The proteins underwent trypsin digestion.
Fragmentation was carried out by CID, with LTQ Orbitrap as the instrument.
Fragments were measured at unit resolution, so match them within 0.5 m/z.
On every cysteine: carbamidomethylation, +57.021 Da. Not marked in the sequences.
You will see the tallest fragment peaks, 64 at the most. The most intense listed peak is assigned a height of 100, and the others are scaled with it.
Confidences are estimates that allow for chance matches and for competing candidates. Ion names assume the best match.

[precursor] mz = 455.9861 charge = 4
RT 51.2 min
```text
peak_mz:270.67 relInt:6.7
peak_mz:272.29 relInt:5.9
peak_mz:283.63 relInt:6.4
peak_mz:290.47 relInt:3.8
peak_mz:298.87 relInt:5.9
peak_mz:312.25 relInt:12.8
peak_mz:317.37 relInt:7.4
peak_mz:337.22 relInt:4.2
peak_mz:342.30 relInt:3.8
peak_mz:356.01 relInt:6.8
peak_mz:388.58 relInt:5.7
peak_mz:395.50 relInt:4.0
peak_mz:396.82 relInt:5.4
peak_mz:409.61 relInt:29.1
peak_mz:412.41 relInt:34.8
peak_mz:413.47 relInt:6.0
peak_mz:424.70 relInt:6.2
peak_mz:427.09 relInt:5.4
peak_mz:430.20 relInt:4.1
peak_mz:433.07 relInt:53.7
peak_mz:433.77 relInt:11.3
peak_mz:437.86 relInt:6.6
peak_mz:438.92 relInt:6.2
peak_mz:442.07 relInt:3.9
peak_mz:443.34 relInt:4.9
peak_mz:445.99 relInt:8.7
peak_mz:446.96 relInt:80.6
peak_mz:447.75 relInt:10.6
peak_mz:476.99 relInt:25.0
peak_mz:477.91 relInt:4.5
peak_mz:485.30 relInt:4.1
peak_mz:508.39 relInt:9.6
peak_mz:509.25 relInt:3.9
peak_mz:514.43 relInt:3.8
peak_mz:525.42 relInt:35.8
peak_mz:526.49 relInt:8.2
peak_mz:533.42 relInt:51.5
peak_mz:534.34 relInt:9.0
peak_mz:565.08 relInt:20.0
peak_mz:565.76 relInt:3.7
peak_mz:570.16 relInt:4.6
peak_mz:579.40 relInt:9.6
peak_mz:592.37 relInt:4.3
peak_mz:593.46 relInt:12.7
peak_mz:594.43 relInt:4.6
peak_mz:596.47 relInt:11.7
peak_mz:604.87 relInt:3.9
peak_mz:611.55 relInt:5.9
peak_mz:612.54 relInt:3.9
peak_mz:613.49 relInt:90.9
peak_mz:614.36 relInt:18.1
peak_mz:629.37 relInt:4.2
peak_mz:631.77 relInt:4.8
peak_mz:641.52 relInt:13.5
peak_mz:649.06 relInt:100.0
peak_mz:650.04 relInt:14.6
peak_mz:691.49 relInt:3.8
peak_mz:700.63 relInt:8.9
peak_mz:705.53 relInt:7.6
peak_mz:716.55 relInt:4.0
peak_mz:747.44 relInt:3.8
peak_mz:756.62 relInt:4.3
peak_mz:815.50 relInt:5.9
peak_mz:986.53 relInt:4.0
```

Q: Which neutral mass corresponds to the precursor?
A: The expression (m/z − 1.00728) × 4 evaluates to 1819.915 Da.

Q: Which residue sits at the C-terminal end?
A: R, arginine.

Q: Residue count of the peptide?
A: A total of 15 residues.

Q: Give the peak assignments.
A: y2 +HR at 312.25; y7(2+) at 476.99; y8(2+) +L at 533.42; y9(2+) +C at 613.49; y9(3+) at 409.61; y10(2+) +A at 649.06; y10(3+) at 433.07; y11(2+) +I at 705.53; y14(3+) +GLL at 565.08; b4 at 412.41; b5 +I at 525.42; b6 +A at 596.47; b7 +C at 756.62; b11(2+) at 641.52; b6-17 at 579.40; b5-17 or y12(3+) at 508.39; b4 iso1 at 413.47; b5 iso1 at 526.49

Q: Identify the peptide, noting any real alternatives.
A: {"KGLLIACLCHDLDHR": "almost certain, 99%"}

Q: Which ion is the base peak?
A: Identity of m/z 649.06: y10(2+) - the last 10 residues (ACLCHDLDHR), charge 2+.

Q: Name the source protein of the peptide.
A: cAMP and cAMP-inhibited cGMP 3',5'-cyclic phosphodiesterase 10A (Pde10a, Q8CA95), residues 548 to 562 (shared; other genes: 1).

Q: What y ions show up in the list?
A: y2, y7, y8, y9, y10, y11 and y14.